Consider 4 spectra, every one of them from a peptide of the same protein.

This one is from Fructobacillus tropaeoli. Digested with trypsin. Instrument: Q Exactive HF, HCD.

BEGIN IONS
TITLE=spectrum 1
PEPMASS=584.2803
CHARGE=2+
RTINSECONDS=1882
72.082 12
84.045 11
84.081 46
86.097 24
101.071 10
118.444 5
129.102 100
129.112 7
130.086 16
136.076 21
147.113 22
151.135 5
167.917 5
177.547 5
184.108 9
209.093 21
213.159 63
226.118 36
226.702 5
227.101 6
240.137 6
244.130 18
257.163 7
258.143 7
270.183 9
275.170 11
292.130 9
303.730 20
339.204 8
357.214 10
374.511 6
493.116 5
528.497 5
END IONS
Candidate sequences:
1) DKLEDEYQK, 95%
Identified fragments:
84.045,imm. E-H2O
84.081,imm. K-NH3
86.097,imm. L/I
101.071,imm. Q
129.102,y1-H2O
130.086,y1-NH3
136.076,imm. Y
147.113,y1
226.118,b2-H2O
227.101,b2-NH3
244.130,b2
258.143,y2-NH3
275.170,y2
339.204,b3-H2O
357.214,b3

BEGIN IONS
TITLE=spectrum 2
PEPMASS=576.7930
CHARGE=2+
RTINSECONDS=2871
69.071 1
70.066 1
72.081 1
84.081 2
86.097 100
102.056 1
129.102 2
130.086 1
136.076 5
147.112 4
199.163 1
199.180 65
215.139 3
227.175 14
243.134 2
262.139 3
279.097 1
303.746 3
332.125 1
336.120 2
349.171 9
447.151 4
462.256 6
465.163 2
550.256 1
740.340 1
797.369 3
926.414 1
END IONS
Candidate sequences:
1) LIEGYDLSDK, 99%
Identified fragments:
84.081,imm. K-NH3
86.097,imm. L/I
102.056,imm. E
129.102,y1-H2O
130.086,y1-NH3
136.076,imm. Y
147.112,y1
199.180,a2
215.139,int(IE-CO)
227.175,b2
243.134,int(IE)
262.139,y2
279.097,int(YD)
336.120,int(GYD)
349.171,y3
462.256,y4
465.163,int(EGYD)
740.340,y6
797.369,y7
926.414,y8

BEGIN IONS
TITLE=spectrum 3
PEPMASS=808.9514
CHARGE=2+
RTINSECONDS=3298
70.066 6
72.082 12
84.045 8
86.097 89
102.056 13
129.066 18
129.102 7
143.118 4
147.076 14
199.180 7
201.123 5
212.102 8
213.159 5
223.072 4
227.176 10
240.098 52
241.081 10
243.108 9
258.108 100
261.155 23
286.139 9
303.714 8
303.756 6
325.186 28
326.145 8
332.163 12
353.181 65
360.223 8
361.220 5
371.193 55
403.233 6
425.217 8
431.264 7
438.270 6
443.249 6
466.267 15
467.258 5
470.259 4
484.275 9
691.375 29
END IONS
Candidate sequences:
1) EQIIVTELPYAVNK, 99%
Identified fragments:
70.066,imm. P
72.082,imm. V
84.045,imm. E-H2O
86.097,imm. L/I
102.056,a1
129.102,y1-H2O
199.180,int(II-CO)
201.123,int(VT)
213.159,int(IV)
227.176,int(II)
240.098,b2-H2O
241.081,b2-NH3
258.108,b2
261.155,y2
332.163,int(PYA)
353.181,b3-H2O
360.223,y3
371.193,b3
431.264,y4
443.249,int(IVTE)
466.267,b4-H2O
467.258,y8^2
484.275,b4
691.375,y6

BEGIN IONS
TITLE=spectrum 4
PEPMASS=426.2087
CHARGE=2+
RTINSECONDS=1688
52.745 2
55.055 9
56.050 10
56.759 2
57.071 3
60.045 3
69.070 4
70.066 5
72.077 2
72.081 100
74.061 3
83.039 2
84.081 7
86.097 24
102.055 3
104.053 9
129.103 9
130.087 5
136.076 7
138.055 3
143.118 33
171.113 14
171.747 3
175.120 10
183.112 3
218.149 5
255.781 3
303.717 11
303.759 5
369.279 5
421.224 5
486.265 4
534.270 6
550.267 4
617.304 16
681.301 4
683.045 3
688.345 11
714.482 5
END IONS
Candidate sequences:
1) VAMEM[+15.9949]VR, 95%
Identified fragments:
72.081,imm. V
102.055,imm. E
104.053,imm. M
143.118,a2
171.113,b2
175.120,y1
421.224,y3
486.265,y4-CH4SO
550.267,y4
681.301,y5
688.345,y6-CH4SO

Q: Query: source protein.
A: DNA gyrase subunit A (gyrA, A0A3F3H0R1).

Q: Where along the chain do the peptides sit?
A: VAMEMVR (131-137), EQIIVTELPYAVNK (257-270), LIEGYDLSDK (410-419), DKLEDEYQK (438-446).

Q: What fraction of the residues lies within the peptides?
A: The coverage comes to 40 of 858 residues, or 5%.